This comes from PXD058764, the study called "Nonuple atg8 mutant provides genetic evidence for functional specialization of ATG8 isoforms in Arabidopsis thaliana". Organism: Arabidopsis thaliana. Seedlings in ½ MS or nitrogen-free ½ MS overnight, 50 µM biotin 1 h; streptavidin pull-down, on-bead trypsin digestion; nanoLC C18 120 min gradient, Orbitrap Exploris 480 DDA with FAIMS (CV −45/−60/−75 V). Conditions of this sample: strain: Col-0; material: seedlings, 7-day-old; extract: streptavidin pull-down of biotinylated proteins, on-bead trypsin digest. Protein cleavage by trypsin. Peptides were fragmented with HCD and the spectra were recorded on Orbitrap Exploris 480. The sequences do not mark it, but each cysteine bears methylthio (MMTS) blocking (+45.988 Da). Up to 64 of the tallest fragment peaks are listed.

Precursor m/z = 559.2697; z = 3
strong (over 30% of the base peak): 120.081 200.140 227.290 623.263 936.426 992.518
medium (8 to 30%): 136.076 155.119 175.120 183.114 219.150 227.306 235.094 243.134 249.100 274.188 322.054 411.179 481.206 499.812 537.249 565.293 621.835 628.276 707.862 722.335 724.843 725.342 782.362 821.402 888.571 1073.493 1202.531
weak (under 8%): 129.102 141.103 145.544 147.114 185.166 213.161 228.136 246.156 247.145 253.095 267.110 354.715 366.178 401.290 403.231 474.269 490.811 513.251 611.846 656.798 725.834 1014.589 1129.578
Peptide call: NIFVEHDVVCAEVR 99%
PTMs: only the fixed ones
Formula: C72H114N20O22S2
Monoisotopic mass: 1674.7858 Da
Precursor mass error: +0.9 ppm
Backbone bonds with an ion: 11 of 13
Order taken from the database: N1-I2, F3-V4
Fragment matches: 120.081 = Imm-F, 175.120 = y1, 200.140 = a2, 219.150 = FV-CO internal, 228.136 = b2, 247.145 = FV internal, 249.100 = EH-H2O internal, 253.095 = HD internal, 267.110 = EH internal, 274.188 = y2, 366.178 = VEH internal, 403.231 = y3, 474.269 = b4, 481.206 = VEHD internal, 513.251 = FVEH internal, 537.249 = y9 2+, 623.263 = y5, 628.276 = b11-H2O 2+, 722.335 = y6, 724.843 = y12 2+, 725.342 = y12 2+ iso1, 821.402 = y7, 936.426 = y8, 1073.493 = y9, 1202.531 = b10